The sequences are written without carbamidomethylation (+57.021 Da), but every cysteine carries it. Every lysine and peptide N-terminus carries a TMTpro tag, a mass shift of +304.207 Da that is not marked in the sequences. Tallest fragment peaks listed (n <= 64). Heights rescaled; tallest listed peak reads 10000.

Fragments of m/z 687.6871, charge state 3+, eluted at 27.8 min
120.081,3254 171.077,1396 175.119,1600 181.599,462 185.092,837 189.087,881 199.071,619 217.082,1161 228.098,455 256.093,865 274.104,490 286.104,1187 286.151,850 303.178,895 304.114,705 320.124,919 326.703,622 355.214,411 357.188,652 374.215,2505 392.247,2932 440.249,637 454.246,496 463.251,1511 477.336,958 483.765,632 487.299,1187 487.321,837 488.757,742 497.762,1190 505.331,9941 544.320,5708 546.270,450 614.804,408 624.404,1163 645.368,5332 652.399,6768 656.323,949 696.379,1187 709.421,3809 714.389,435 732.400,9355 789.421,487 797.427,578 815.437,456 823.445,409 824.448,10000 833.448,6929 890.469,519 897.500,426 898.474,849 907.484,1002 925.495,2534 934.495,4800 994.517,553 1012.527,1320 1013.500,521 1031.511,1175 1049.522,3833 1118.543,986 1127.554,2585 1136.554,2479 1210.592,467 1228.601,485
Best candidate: SLFGDTSDTTSTGLAQR (0.99)
Mods: only the fixed ones; Chemical formula: C80[13C]7H142N22[15N]2O33; Intensity explained: 88%; Cleavages seen: 16 of 16; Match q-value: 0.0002; Taxon: Mus musculus; Precursor neutral mass: 2060.039 Da; Specificity: one end was not made by the enzyme; Residues whose order the peaks leave open: none
Annotated peaks:
y(1)+: 175.119
y(2)+: 303.178
y(3)+: 374.215
y(4)+: 487.299
y(5)+: 544.320
y(6)+: 645.368
y(7)+: 732.400
y(8)+: 833.448
y(9)+: 934.495
y(10)+: 1049.522
y(11)+: 1136.554
b(1)+: 392.247
b(2)+: 505.331
b(3)+: 652.399
b(4)+: 709.421
b(5)+: 824.448
b(6)+: 925.495
b(7)+: 1012.527
b(8)+: 1127.554
b(9)+: 1228.601
y(2)-NH3+: 286.151
y(3)-NH3+: 357.188
y(7)-H2O+: 714.389
y(8)-H2O+: 815.437
y(10)-H2O+: 1031.511
y(11)-H2O+: 1118.543
b(2)-H2O+: 487.321
b(6)-H2O+: 907.484
b(7)-H2O+: 994.517
b(9)-H2O+: 1210.592
a(2)+: 477.336
a(3)+: 624.404
a(6)+: 897.500
int TS-H2O: 171.077
int TS: 189.087
int DT-H2O: 199.071
int DT: 217.082
int GDT-H2O: 256.093
int GDT: 274.104
int DTS-H2O: 286.104
int DTS: 304.114
int FGD: 320.124
Imm-F: 120.081

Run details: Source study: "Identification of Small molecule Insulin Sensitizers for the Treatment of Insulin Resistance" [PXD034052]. Species of origin: Mus musculus. The sample: multiplex: pooled TMTpro-16plex channels of mixed experimental conditions. The proteins had been digested by trypsin. Fragment spectra were generated by HCD and measured on Orbitrap Eclipse.